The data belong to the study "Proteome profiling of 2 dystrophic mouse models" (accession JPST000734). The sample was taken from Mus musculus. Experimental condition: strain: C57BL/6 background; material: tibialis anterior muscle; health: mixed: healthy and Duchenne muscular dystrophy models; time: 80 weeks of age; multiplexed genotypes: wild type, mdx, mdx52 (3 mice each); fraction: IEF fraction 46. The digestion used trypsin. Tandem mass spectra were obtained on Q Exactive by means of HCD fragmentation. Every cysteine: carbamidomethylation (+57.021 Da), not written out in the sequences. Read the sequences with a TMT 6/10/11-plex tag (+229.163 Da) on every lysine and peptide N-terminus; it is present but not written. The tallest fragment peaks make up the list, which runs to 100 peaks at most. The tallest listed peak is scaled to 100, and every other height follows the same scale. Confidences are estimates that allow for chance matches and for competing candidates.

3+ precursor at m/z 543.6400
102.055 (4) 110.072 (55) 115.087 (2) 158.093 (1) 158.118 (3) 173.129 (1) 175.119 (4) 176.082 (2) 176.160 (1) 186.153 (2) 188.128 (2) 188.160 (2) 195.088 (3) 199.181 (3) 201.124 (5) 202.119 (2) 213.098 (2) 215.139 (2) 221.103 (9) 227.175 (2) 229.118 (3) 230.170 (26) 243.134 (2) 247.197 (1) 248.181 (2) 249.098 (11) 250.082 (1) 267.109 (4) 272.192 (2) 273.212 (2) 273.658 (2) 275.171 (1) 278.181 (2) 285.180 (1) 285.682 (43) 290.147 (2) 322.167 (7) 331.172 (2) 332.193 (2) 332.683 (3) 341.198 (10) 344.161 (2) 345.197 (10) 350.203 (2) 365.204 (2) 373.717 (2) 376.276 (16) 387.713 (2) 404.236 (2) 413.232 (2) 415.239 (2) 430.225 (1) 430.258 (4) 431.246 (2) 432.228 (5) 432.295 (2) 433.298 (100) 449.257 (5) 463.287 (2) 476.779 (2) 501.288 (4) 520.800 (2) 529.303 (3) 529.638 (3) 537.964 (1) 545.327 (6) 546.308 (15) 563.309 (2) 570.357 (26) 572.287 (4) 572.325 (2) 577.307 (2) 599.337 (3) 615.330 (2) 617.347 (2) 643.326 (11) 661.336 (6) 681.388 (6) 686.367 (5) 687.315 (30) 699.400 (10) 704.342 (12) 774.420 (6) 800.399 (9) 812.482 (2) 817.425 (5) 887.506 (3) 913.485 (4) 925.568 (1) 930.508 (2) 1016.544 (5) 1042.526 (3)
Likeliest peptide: DSR[Deamidated]DLLEHGK (fairly high)
Chemical formula: C64[13C]8H119N17[15N]2O23 | Monoisotopic mass: 1627.8935 Da | Mass error: +2.8 ppm | Cleavages seen: 9 of 9 | From protein: Junctional sarcoplasmic reticulum protein 1 (Jsrp1, Q3MI48) | Location: 298-307 | Protein's organism: Mus musculus | Residues whose order the peaks leave open: none
What each peak is:
  376.28 y1
  433.30 y2
  570.36 y3
  285.68 y3(2+)
  699.40 y4
  350.20 y4(2+)
  812.48 y5
  925.57 y6
  463.29 y6(2+)
  520.80 y7(2+)
  345.20 b1
  432.23 b2
  704.34 b4
  817.43 b5
  930.51 b6
  681.39 y4-H2O
  341.20 y4-H2O(2+)
  572.29 b3-NH3
  687.32 b4-NH3
  344.16 b4-NH3(2+)
  800.40 b5-NH3
  913.49 b6-NH3
  1042.53 b7-NH3
  404.24 a2
  537.96 p-NH3(3+)
  195.09 internal-HG
  199.18 internal-LL-CO
  201.12 internal-DL-CO
  215.14 internal-LE-CO
  227.18 internal-LL
  229.12 internal-DL
  243.13 internal-LE
  249.10 internal-EH-H2O
  267.11 internal-EH
  102.06 imm. E
  110.07 imm. H
  230.17 cleaved tag